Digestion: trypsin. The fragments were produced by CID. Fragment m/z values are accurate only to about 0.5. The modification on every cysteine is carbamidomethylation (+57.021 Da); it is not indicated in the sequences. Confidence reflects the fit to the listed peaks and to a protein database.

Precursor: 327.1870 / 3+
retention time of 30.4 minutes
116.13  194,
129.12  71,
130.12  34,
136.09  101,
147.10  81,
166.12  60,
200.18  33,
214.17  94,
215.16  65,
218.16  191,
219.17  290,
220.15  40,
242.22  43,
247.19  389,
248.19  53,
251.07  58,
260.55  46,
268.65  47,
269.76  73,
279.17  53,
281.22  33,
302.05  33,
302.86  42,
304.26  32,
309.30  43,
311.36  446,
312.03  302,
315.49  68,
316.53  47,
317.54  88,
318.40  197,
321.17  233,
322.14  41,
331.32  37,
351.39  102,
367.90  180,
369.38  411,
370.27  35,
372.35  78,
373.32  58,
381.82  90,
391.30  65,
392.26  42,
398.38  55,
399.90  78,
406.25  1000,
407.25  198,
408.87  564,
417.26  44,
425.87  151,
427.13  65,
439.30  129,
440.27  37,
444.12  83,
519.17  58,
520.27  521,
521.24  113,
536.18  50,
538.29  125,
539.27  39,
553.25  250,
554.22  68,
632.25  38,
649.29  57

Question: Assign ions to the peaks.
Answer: y1 (147.10); y2 (218.16); y3 (331.32); y6++ (351.39); y7++ (408.87); b2 (279.17); b4 (536.18); b5 (649.29); b6++ (381.82); a2 (251.07); precursor-H2O+++ (321.17); imm. Y (136.09)

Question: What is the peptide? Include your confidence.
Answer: YDKELLAK
How sure: 99%

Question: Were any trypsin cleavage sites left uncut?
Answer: 1, namely after K3.

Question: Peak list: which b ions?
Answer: b2, b4, b5 and b6.